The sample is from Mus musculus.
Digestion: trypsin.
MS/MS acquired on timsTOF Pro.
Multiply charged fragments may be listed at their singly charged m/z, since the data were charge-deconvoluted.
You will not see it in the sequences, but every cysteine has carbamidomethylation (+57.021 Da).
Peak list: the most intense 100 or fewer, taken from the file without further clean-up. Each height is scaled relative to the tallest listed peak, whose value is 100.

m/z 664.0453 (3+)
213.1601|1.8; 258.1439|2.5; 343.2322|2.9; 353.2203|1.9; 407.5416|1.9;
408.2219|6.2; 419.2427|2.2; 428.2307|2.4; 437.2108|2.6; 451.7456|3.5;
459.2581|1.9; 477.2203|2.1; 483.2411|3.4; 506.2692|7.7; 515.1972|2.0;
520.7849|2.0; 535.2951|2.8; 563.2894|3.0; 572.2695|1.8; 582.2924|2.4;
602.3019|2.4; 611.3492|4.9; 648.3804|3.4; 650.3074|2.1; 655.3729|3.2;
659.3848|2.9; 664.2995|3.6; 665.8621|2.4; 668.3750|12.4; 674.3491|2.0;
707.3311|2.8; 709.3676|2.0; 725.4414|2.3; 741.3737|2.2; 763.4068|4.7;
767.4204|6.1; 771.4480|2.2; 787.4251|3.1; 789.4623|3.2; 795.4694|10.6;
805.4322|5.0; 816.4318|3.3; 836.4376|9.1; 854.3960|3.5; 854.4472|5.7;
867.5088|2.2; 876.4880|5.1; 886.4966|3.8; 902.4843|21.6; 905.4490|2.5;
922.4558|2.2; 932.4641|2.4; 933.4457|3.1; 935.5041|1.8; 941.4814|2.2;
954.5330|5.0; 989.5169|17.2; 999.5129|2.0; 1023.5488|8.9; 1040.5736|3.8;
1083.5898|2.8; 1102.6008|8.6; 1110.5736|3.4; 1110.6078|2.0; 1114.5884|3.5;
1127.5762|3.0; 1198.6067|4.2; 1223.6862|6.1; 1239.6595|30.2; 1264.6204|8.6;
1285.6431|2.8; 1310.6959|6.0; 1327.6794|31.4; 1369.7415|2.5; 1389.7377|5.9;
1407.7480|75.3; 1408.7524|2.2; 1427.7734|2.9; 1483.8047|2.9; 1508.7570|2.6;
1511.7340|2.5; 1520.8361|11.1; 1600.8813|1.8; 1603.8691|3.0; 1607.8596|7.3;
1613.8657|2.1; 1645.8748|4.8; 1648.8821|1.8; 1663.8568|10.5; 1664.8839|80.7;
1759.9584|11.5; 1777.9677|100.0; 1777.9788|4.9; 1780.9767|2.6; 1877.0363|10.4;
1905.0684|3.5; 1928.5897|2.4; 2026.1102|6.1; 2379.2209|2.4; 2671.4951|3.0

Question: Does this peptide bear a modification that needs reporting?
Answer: None to report.

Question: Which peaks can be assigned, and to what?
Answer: 408.2219 y4, 668.3750 y6, 805.4322 y7, 902.4843 y8, 451.7456 y8++, 989.5169 y9, 1102.6008 y10, 1239.6595 y11, 1310.6959 y12, 1407.7480 y13, 1520.8361 y14, 1607.8596 y15, 1664.8839 y16, 1777.9788 y17, 1877.0363 y18, 213.1601 b2, 1389.7377 y13-H2O, 1759.9584 y17-H2O, 258.1439 int(IGS), 506.2692 int(PAHLS), 1408.7524 y13 iso1

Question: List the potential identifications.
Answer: LVIGSLPAHLSPHLFGGFK
Certainty: confident, 99%